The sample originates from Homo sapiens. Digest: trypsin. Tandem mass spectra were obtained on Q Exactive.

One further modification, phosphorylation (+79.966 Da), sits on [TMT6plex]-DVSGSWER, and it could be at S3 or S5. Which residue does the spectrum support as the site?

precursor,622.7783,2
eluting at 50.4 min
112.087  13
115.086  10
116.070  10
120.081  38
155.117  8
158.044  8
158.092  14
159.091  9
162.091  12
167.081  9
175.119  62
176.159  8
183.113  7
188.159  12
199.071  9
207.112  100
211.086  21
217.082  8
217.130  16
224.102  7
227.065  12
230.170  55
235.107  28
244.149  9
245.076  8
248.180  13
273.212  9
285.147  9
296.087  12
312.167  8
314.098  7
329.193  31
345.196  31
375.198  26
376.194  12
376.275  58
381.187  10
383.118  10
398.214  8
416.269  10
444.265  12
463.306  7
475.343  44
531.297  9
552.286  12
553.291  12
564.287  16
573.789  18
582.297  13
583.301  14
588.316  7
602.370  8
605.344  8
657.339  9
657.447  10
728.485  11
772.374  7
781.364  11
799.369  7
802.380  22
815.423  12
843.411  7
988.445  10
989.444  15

Position of the modification: S5. Written out: [TMT6plex]-DVSGS[Phospho]WER. The fragment evidence, b3 at 531.297 and b4 at 588.316, agrees with S5 but not with S3.

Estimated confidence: 98%
Fragment ions: immonium R-NH3 (112.087), y1-NH3 (158.092), immonium W (159.091), y1 (175.119), intact tag (230.170), b1 (345.196), a2 (416.269), b2 (444.265), b3 (531.297), prec-H3PO4++ (573.789), b4 (588.316), b5-H3PO4 (657.339), y7-H3PO4 (802.380), b6-H3PO4 (843.411)